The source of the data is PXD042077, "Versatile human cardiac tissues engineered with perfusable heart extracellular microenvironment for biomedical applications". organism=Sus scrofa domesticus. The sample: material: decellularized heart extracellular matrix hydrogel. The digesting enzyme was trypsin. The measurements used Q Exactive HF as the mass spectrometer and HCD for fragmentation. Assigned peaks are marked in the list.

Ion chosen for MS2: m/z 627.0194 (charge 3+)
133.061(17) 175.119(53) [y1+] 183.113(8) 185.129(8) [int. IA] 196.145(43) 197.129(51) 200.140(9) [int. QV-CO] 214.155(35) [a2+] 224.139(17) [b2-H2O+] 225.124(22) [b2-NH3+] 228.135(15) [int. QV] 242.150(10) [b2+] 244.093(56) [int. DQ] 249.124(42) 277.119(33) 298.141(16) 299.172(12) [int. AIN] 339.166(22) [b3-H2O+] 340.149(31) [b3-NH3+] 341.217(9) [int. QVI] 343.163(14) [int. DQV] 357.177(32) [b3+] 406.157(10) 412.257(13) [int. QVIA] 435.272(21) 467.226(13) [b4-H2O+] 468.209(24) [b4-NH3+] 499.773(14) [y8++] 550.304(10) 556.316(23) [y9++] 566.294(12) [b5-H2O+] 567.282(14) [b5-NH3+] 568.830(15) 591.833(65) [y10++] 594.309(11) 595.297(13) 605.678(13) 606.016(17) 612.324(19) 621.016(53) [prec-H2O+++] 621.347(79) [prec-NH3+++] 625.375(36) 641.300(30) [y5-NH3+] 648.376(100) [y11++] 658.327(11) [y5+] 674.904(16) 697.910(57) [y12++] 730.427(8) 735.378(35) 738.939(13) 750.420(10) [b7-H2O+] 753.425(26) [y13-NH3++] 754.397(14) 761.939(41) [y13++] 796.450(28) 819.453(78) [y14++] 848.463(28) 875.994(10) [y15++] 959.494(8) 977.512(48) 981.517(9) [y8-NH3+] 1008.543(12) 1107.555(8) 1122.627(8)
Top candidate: QLDQVIAINLLPS(+27.99)RDR (85%)
Modified residues: formylation on S13; Formula: C81H139N25O26; Calculated mass: 1878.0323 Da; Precursor error: +2.2 ppm; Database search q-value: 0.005; Residues whose order the peaks leave open: N9-L11, P12-D15